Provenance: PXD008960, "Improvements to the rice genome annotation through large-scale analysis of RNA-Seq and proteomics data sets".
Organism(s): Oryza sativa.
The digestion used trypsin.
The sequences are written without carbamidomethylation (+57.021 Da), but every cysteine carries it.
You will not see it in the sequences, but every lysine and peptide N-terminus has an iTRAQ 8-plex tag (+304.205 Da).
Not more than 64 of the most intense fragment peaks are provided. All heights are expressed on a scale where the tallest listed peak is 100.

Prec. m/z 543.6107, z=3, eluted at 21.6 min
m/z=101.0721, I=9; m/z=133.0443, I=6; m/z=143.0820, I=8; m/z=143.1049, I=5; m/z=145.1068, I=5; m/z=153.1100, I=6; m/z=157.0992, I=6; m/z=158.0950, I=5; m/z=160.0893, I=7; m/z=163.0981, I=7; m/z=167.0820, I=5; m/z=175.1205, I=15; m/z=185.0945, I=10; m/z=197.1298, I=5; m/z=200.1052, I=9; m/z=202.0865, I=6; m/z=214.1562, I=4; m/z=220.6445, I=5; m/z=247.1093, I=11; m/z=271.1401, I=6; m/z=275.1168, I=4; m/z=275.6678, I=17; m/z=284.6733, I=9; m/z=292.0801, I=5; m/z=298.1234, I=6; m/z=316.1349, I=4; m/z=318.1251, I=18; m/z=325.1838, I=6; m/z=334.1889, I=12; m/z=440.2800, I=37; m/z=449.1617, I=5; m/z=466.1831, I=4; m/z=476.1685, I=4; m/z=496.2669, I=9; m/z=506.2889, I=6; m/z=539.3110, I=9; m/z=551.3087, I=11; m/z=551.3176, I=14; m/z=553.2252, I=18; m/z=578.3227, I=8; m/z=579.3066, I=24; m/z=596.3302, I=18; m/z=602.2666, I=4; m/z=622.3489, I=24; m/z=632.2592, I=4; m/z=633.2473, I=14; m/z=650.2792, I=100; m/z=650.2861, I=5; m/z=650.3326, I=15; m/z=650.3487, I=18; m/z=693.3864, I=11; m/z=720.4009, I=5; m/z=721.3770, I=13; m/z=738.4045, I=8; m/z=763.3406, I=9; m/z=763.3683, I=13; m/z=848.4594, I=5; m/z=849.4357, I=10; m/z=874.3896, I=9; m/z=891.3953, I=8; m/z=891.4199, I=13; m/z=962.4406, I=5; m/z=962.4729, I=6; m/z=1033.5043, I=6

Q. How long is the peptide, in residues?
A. Residue count: 11.

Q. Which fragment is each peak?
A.
y(1) +R 175.1205
y(3) +MC 466.1831
y(4) +S 553.2252
y(5) +P 650.2792
y(6) +L 763.3683
y(7) +Q 891.4199
y(8) +A 962.4406
y(9) +A 1033.5043
b(2) +QY 596.3302
b(4) +AA 738.4045
y(1)-NH3 158.0950
y(2)-NH3 318.1251
y(3)-NH3 449.1617
y(5)-H2O 632.2592
y(5)-NH3 633.2473
y(7)-NH3 874.3896
b(2)-H2O 578.3227
b(2)-NH3 579.3066
b(3)-NH3 650.3487
b(4)-H2O 720.4009
b(4)-NH3 721.3770
b(5)-H2O 848.4594
b(5)-NH3 849.4357
internal-AA 143.0820
internal-PS-CO 157.0992
internal-PS-H2O 167.0820
internal-PS 185.0945
internal-AQ 200.1052
internal-AAQ 271.1401
internal-MC 292.0801
internal-PSM-H2O 298.1234
internal-PSM 316.1349
internal-PSMC 476.1685
imm(Q) 101.0721
imm(C(cam)) 133.0443

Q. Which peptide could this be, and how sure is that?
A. QYAAQLPSMCR
Estimated confidence: very strong

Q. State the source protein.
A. 19 kDa globulin (Os05g0499100, P29835), residues 162 to 172.

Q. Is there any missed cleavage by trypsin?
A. Missed cleavages: none.

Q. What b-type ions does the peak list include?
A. b2 and b4.

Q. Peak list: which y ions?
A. y1, y3, y4, y5, y6, y7, y8 and y9.